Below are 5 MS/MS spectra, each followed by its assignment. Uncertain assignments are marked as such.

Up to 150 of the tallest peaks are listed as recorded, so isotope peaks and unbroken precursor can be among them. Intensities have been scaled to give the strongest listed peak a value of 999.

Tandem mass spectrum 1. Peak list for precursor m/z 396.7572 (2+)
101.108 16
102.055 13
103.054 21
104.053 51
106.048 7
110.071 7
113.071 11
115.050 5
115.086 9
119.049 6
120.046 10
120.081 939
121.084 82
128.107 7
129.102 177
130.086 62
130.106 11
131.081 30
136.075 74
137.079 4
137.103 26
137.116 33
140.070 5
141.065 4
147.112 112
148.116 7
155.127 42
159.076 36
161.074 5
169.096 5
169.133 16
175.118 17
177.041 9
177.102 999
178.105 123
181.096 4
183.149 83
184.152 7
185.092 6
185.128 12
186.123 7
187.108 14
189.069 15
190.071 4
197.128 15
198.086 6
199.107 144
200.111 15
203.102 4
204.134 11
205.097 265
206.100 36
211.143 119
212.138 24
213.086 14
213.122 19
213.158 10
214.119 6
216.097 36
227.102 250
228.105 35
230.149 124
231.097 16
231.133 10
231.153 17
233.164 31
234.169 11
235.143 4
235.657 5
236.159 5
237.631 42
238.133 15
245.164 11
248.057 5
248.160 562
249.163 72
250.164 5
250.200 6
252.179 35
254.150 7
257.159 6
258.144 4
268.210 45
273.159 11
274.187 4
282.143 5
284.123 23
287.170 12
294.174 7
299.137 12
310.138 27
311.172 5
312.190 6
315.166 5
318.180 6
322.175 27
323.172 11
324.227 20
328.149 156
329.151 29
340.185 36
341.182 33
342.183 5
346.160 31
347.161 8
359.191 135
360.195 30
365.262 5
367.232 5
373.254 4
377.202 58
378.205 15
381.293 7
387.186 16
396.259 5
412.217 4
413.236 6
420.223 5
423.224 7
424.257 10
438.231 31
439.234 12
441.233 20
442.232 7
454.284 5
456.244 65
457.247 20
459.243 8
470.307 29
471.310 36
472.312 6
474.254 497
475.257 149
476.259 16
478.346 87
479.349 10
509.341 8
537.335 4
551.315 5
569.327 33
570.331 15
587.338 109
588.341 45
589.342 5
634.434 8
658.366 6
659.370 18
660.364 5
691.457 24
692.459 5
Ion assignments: 155.127 (y1 +K[+8.0142]), 268.210 (y2 +I), 381.293 (y3 +L), 478.346 (y4 +P), 634.434 (y6 +GV), 691.457 (y7 +G), 159.076 (b2 +TG), 216.097 (b3 +G), 315.166 (b4 +V), 412.217 (b5 +P), 137.116 (y1-H2O), 250.200 (y2-H2O), 141.065 (b2-H2O), 198.086 (b3-H2O), 131.081 (a2), 287.170 (a4), 479.349 (y4 isotope), 692.459 (y7 isotope)
Assignment: TGGVPLIK[+8.0142] - 80%; or something unlisted - 20%

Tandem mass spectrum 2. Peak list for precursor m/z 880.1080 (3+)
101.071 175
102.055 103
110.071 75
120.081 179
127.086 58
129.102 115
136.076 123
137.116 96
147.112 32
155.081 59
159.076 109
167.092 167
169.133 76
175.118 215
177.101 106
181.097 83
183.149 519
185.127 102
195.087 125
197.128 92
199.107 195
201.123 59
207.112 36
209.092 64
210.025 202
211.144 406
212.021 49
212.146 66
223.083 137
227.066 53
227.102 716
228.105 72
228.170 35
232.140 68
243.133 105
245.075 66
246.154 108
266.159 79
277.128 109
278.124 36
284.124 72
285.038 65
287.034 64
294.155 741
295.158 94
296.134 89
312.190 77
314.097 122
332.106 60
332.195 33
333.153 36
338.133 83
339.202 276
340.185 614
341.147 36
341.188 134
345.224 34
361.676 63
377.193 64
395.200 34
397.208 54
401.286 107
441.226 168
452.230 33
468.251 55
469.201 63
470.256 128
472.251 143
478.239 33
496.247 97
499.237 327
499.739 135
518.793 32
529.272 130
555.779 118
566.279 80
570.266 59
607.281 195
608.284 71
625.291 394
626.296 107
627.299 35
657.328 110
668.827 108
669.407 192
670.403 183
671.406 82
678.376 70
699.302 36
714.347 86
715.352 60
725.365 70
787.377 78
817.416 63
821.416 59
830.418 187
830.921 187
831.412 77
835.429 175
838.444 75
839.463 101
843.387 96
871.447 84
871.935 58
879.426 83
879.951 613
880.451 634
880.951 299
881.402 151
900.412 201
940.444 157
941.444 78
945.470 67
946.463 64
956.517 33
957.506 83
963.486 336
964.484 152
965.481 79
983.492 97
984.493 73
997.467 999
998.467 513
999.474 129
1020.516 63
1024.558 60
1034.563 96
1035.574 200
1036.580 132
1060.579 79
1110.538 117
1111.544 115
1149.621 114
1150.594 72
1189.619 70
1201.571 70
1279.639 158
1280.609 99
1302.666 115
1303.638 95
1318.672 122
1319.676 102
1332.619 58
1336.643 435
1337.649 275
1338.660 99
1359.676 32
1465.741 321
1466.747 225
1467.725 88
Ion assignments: 175.118 (y1 +R), 246.154 (y2 +A), 529.272 (y4 +PE[+57.0215]), 657.328 (y5 +Q), 714.347 (y6 +G), 843.387 (y7 +E), 900.412 (y8 +G), 997.467 (y9 +P), 499.237 (y9²⁺), 555.779 (y10²⁺ +L), 1336.643 (y12 +PE), 668.827 (y12²⁺), 195.087 (b2 +GH), 296.134 (b3 +T), 395.200 (b4 +V), 496.247 (b5 +T), 625.291 (b6 +E), 361.676 (b7²⁺ +P), 835.429 (b8 +I), 963.486 (b9 +Q), 1302.666 (b12 +PLE), 278.124 (b3-H2O), 377.193 (b4-H2O), 478.239 (b5-H2O), 607.281 (b6-H2O), 817.416 (b8-H2O), 945.470 (b9-H2O), 167.092 (a2), 468.251 (a5), 284.124 (internal PGE), 339.202 (internal PIQ), 340.185 (internal EPI), 341.147 (internal PGEG), 397.208 (internal ELPG), 469.201 (internal GQPE[+57.0215]), 566.279 (internal PLEPE), 678.376 (internal PIQPLE), 101.071 (imm(Q)), 102.055 (imm(E)), 110.071 (imm(H)), 341.188 (internal EPI isotope), 499.739 (y9²⁺ isotope), 608.284 (b6-H2O isotope), 626.296 (b6 isotope), 627.299 (b6 2nd isotope), 715.352 (y6 isotope), 964.484 (b9 isotope), 965.481 (b9 2nd isotope), 998.467 (y9 isotope), 999.474 (y9 2nd isotope), 1337.649 (y12 isotope), 1338.660 (y12 2nd isotope)
Assignment: GHTVTEPIQPLEPELPGEGQPE[+57.0215]AR - 65%; or GHTVTEPIQPLEPELPGE[+57.0215]GQPEAR - 5%; or something unlisted - 30%
These differ only in where the modification sits.

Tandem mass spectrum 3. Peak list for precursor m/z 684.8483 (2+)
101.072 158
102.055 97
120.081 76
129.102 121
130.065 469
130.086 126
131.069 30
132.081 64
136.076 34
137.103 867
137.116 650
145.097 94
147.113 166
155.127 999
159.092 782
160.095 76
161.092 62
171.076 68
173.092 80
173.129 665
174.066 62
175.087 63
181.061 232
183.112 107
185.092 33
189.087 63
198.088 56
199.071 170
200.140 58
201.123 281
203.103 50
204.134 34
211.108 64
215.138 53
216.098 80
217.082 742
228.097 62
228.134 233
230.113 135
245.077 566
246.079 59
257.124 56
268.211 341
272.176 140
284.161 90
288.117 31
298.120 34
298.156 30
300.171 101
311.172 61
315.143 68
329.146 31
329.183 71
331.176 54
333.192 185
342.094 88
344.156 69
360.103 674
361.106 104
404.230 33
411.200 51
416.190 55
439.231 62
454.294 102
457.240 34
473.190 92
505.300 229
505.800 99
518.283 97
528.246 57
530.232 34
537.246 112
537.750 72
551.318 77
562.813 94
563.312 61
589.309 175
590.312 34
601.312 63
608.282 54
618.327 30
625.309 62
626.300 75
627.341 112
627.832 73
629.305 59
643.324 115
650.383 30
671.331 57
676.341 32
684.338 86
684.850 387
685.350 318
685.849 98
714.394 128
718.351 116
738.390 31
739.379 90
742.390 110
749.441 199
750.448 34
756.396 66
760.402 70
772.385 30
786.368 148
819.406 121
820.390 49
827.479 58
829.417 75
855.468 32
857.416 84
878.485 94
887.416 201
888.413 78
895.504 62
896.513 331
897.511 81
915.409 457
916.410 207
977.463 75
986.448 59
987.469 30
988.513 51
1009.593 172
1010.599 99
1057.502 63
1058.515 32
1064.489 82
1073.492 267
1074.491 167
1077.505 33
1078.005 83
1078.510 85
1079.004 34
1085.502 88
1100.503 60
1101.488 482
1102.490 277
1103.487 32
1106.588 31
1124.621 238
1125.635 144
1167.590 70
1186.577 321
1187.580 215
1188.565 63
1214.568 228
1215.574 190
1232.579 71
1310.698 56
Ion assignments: 155.127 (y1 +K[+8.0142]), 268.211 (y2 +L), 454.294 (y3 +W), 749.441 (y5 +R[+10.0083]E), 896.513 (y6 +F), 1009.593 (y7 +L), 505.300 (y7²⁺), 1124.621 (y8 +D), 562.813 (y8²⁺), 627.341 (y9²⁺ +E), 245.077 (b2 +DE), 360.103 (b3 +D), 473.190 (b4 +L), 786.368 (b6 +FR[+10.0083]), 915.409 (b7 +E), 1101.488 (b8 +W), 1214.568 (b9 +L), 137.116 (y1-H2O), 618.327 (y9-H2O²⁺), 342.094 (b3-H2O), 217.082 (a2), 887.416 (a7), 1073.492 (a8), 1186.577 (a9), 676.341 (parent-NH3²⁺), 684.850 (parent²⁺), 272.176 (internal WL-CO), 300.171 (internal WL), 629.305 (internal FR[+10.0083]EW), 102.055 (imm(E)), 120.081 (imm(F)), 159.092 (imm(W)), 160.095 (imm(W) isotope), 246.079 (b2 isotope), 361.106 (b3 isotope), 505.800 (y7²⁺ isotope), 563.312 (y8²⁺ isotope), 685.350 (parent²⁺ isotope), 685.849 (parent²⁺ 2nd isotope), 750.448 (y5 isotope), 888.413 (a7 isotope), 897.511 (y6 isotope), 916.410 (b7 isotope), 1010.599 (y7 isotope), 1074.491 (a8 isotope), 1102.490 (b8 isotope), 1103.487 (b8 2nd isotope), 1187.580 (a9 isotope), 1215.574 (b9 isotope)
Assignment: DEDLFR[+10.0083]EWLK[+8.0142] - 99%

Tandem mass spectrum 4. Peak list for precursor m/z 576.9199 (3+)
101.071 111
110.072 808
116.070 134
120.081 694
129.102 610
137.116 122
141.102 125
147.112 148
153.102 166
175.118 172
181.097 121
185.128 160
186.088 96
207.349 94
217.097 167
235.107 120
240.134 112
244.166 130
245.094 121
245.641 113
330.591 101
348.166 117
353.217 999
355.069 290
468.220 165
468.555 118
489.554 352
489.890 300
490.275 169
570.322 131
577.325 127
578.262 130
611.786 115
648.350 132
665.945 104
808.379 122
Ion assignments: 185.128 (y1 +R[+10.0083]), 353.217 (y3 +PA), 490.275 (y4 +H), 245.641 (y4²⁺), 648.350 (y6 +SA), 808.379 (y7 +C[+57.0215]), 611.786 (y11²⁺), 489.554 (y13³⁺ +PM[+15.9949]), 245.094 (b2-H2O), 235.107 (a2), 186.088 (internal GQ), 101.071 (imm(Q)), 110.072 (imm(H)), 120.081 (imm(F)), 489.890 (y13³⁺ isotope)
Assignment: FDPM[+15.9949]GQQTC[+57.0215]SAHPAR[+10.0083] - 85%; or something unlisted - 15%

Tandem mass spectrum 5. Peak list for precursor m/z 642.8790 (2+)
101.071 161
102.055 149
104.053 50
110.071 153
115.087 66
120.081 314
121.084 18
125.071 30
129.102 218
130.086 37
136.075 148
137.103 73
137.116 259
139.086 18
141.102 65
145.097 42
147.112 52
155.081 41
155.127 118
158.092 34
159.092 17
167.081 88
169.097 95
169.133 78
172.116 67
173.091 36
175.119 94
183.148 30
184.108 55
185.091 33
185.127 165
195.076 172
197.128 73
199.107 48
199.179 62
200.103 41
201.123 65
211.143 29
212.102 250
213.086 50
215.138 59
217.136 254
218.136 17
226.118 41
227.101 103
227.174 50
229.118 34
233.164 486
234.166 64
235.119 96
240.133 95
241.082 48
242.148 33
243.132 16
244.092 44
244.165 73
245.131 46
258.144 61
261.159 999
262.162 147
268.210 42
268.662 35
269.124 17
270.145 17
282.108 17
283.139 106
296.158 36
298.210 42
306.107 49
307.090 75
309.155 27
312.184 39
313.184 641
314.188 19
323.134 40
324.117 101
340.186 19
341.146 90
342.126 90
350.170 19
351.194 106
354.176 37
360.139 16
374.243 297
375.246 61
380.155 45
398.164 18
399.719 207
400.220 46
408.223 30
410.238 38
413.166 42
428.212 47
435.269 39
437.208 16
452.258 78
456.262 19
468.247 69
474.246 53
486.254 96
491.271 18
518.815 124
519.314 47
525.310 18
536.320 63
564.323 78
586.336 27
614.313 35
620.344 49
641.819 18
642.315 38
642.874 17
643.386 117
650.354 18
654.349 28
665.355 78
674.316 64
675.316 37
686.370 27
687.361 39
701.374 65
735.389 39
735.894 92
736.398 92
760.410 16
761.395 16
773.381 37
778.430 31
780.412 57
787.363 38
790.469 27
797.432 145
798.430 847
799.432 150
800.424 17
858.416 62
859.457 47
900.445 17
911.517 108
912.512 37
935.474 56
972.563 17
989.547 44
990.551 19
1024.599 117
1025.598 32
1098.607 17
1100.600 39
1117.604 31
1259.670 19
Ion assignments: 185.127 (y1 +R[+10.0083]), 313.184 (y2 +Q), 428.212 (y3 +D), 564.323 (y4 +K[+8.0142]), 701.374 (y5 +H), 351.194 (y5²⁺), 798.430 (y6 +P), 399.719 (y6²⁺), 911.517 (y7 +L), 456.262 (y7²⁺), 1024.599 (y8 +L), 586.336 (y9²⁺ +F), 261.159 (b2 +LF), 374.243 (b3 +L), 296.158 (y2-NH3), 233.164 (a2), 642.874 (parent²⁺), 183.148 (internal LP-CO), 199.179 (internal LL-CO), 211.143 (internal LP), 227.174 (internal LL), 235.119 (internal PH), 244.092 (internal DQ), 486.254 (internal PHK[+8.0142]D), 614.313 (internal PHK[+8.0142]DQ), 101.071 (imm(Q)), 110.071 (imm(H)), 120.081 (imm(F)), 121.084 (imm(F) isotope), 234.166 (a2 isotope), 262.162 (b2 isotope), 314.188 (y2 isotope), 375.246 (b3 isotope), 400.220 (y6²⁺ isotope), 799.432 (y6 isotope), 1025.598 (y8 isotope)
Assignment: LFLLPHK[+8.0142]DQR[+10.0083] - 99%

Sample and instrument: Species of origin: Homo sapiens. Conditions of this sample: strain: HEK293T; material: nuclear extract pull-down; extract: mononucleosome pull-down, in-gel digest; bait: H2AK119ub1 mononucleosome and unmodified H2A mononucleosome mixed. The peptides result from digestion with trypsin. The spectra come from Q Exactive, and fragmentation was by HCD.